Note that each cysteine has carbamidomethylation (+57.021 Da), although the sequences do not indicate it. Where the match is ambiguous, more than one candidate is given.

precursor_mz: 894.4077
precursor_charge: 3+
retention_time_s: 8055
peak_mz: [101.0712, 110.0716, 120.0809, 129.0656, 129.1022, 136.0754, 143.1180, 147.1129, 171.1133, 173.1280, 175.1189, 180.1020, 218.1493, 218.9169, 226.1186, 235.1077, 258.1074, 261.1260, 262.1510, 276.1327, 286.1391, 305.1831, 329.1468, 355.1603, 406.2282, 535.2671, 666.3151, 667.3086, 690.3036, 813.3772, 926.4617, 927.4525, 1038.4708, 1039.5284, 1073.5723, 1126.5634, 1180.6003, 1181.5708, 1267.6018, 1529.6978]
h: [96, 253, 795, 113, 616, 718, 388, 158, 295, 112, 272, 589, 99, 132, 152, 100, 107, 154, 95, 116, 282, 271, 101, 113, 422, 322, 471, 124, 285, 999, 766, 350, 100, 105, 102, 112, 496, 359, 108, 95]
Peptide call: AVDFQEAQSYADDNSLLFMETSAK isolated at M+1
Estimated confidence: 0.85
Modifications: none | Calculated mass: 2679.2010 Da | Explained intensity: 66% | Bond coverage: 12 of 23 | Neutral mass: 2680.201 Da (M+1 peak)
Peaks accounted for: 147.11 [y1], 218.15 [y2], 305.18 [y3], 406.23 [y4], 535.27 [y5], 666.32 [y6], 813.38 [y7], 926.46 [y8], 1126.56 [y10], 171.11 [b2], 286.14 [b3], 690.30 [b6], 129.10 [y1-18], 143.12 [a2], 235.11 [int. YA], 258.11 [int. QE], 276.13 [int. FQ], 329.15 [int. QEA], 101.07 [imm. Q], 120.08 [imm. F], 136.08 [imm. Y]

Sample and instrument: Sample source (organism): Homo sapiens. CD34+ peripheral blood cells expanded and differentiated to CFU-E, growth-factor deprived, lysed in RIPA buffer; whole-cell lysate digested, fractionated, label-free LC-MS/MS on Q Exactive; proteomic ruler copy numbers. Sample conditions: strain: primary erythroid progenitor (CFU-E) cells; material: whole cell lysate; clinical group: healthy donor; treatment: unstimulated, growth factor deprived; method: label-free LC-MS/MS, Q Exactive. Cleaved with trypsin. MS2 fragmentation method: HCD.